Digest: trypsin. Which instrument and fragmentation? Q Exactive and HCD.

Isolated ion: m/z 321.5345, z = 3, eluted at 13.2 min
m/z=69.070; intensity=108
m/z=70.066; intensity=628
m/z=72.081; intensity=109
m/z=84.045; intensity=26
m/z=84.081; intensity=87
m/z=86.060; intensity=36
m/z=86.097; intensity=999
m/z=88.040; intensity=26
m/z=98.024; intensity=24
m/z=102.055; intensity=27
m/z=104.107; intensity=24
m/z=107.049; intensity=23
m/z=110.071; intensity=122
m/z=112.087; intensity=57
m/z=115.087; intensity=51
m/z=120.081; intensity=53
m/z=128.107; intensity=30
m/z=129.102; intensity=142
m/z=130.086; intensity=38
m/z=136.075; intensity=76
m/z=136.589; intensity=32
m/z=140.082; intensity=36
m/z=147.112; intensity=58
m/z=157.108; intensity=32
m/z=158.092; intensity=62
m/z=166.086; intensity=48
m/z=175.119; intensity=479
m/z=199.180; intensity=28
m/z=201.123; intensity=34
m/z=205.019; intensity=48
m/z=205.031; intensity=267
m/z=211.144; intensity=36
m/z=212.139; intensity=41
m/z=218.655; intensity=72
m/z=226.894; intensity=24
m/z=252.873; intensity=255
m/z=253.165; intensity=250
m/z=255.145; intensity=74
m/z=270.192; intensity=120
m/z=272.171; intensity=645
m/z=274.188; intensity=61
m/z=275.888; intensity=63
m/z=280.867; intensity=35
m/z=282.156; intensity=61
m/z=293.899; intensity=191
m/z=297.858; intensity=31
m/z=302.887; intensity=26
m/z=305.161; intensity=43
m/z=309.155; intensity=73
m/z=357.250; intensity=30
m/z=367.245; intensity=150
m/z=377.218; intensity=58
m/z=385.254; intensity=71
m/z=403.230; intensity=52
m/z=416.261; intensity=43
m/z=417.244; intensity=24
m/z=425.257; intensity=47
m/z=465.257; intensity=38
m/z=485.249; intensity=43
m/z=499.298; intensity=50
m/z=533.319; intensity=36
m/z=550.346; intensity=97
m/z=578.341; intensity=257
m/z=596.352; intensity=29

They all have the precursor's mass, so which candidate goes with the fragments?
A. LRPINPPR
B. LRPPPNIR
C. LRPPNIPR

(C)
Matching b and y ions: 7 for A, 6 for B and 10 for C.

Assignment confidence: 0.99
Explained peaks:
  86.097 immonium L/I
  272.171 y2
  70.066 immonium P
  175.119 y1
  578.341 b5
  253.165 b2-NH3
  367.245 b3
  270.192 b2
  550.346 a5
  255.145 y2-NH3
  309.155 internal-PPN
  385.254 y3
  158.092 y1-NH3
  112.087 immonium R-NH3
  499.298 y4
  425.257 y7 2+
  465.257 internal-RPPN
  211.144 internal-IP
  157.108 y1-H2O
  136.589 y2 2+
  596.352 y5